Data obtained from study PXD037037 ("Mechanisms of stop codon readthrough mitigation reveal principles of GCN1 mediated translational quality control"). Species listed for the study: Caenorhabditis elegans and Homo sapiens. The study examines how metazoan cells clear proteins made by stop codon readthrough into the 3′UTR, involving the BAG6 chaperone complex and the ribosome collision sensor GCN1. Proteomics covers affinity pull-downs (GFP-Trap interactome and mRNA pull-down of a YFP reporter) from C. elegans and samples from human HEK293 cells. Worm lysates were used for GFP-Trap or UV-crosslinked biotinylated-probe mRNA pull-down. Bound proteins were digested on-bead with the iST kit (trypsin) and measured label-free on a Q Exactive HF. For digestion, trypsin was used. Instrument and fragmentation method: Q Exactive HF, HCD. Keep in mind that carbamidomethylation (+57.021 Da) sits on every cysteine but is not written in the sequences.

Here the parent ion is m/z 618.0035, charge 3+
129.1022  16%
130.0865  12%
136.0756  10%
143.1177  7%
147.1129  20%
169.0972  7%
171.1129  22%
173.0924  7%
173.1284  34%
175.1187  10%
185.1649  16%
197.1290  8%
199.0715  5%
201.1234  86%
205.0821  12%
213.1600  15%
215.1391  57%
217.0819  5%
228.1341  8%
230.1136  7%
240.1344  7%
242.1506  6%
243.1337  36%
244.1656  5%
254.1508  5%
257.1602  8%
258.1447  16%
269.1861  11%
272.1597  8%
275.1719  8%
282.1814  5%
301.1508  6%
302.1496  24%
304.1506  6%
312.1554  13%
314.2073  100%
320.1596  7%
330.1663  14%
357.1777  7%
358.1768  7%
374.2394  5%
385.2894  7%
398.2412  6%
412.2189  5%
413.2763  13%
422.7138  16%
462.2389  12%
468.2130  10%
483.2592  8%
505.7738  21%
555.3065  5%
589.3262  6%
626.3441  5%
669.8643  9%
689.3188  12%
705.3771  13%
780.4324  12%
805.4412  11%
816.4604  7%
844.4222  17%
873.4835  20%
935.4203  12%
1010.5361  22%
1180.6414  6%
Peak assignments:
y1: 147.11
y2: 275.17
y3: 374.24
y5: 589.33
y8: 816.46
y9: 873.48
y10: 1010.54
y10++: 505.77
y11++: 555.31
y12: 1180.64
y13++: 626.34
y14++: 669.86
y15++: 705.38
y17++: 805.44
b2: 243.13
b3: 330.17
y1-H2O: 129.10
y1-NH3: 130.09
y2-H2O: 257.16
y2-NH3: 258.14
b3-H2O: 312.16
a2: 215.14
internal GAV: 228.13
internal ASA: 230.11
internal AAV: 242.15
internal SLA-H2O: 254.15
internal SLA: 272.16
internal ASAA: 301.15
Possible sequences:
#1 LESLASAAVHGGAVSQVQK [near certain]
Modifications: none | Calculated mass: 1850.9850 Da | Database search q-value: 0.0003